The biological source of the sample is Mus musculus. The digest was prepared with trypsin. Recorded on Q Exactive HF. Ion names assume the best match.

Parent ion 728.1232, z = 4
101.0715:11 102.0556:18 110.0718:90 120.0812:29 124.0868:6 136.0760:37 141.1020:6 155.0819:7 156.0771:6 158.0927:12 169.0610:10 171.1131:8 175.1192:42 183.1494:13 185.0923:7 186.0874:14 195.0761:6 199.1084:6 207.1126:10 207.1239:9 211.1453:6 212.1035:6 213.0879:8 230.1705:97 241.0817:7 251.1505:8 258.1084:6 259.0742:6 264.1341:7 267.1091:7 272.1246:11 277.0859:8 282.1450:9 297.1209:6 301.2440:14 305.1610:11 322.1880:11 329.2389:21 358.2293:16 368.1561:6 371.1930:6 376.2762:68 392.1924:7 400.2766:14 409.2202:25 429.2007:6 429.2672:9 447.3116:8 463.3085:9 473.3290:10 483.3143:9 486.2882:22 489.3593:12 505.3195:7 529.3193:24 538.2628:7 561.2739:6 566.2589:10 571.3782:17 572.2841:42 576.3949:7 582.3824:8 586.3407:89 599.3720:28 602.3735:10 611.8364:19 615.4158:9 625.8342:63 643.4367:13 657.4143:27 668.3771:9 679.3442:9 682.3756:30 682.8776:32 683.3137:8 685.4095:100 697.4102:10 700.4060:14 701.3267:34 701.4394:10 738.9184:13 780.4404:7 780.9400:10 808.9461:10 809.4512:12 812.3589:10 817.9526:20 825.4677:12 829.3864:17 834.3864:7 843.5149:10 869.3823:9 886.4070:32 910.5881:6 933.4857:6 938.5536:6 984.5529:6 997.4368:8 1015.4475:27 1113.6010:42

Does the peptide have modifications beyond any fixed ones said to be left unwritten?
Yes. Mods: a TMT 6/10/11-plex tag on the N-terminus and oxidation on M16.

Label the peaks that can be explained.
immonium Q at 101.0715 | immonium E at 102.0556 | immonium H at 110.0718 | immonium F at 120.0812 | immonium Y at 136.0760 | y1-NH3 at 158.0927 | internal GL at 171.1131 | y1 at 175.1192 | internal GQ at 186.0874 | internal PT at 199.1084 | whole tag at 230.1705 | internal HL at 251.1505 | internal QE at 258.1084 | internal M(ox)E-H2O at 259.0742 | internal EH at 267.1091 | internal M(ox)E at 277.0859 | a1 at 301.2440 | y2-NH3 at 305.1610 | y2 at 322.1880 | b1 at 329.2389 | internal TEH at 368.1561 | y3-NH3 at 392.1924 | b2 at 400.2766 | y3 at 409.2202 | internal PTTE at 429.2007 | b3 at 529.3193 | internal PTTEH at 566.2589 | y4 at 572.2841 | b4 at 586.3407 | b10++ at 625.8342 | a5 at 657.4143 | internal PTTEHL at 679.3442 | b11++ at 682.3756 | b11++ isotope at 682.8776 | y5-H2O at 683.3137 | b5 at 685.4095 | y5 at 701.3267 | b12++ at 738.9184 | b13-H2O++ at 780.4404 | b13-H2O++ isotope at 780.9400 | b14-H2O++ at 808.9461 | b14-H2O++ isotope at 809.4512 | y6-NH3 at 812.3589 | b14++ at 817.9526 | y6 at 829.3864 | y7-NH3 at 869.3823 | y7 at 886.4070 | b8 at 984.5529 | y8-H2O at 997.4368 | y8 at 1015.4475 | b9 at 1113.6010

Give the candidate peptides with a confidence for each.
{"(tmt)-VAEGVPTTEHLLTGLM(ox)EGQEYSFR": "near certain"}

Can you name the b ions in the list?
b1, b2, b3, b4, b5, b8, b9, b10, b11, b12 and b14.